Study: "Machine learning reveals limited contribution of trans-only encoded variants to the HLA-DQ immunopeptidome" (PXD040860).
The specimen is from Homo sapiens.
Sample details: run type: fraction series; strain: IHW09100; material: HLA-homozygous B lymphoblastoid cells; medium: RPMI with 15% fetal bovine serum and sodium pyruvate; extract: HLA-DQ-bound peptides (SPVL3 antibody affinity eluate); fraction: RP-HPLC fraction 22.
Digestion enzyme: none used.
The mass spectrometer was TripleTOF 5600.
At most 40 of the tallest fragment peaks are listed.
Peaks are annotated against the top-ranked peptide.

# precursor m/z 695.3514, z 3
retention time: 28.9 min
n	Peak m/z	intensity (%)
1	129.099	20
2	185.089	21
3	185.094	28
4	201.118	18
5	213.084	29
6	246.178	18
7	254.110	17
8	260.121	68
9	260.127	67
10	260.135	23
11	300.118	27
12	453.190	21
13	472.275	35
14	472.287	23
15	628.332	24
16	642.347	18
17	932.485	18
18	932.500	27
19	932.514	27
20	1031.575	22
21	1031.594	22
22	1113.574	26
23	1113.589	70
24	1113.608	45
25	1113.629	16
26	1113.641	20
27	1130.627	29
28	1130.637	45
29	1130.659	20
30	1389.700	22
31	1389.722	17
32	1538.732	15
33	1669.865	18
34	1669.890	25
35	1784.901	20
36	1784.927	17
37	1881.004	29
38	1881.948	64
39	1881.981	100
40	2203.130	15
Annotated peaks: 246.178 = y2, 472.275 = y4, 1113.589 = y9, 1784.901 = y15, 1881.948 = y16, 300.118 = b3, 129.099 = y1-18
Assignment: DSPDSLENIPEKWTPEVK - probable, 90%
Bonds covered: 5 of 17; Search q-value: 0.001; Order taken from the database: D1-S2, D4-I9, P10-T14, P15-E16, V17-K18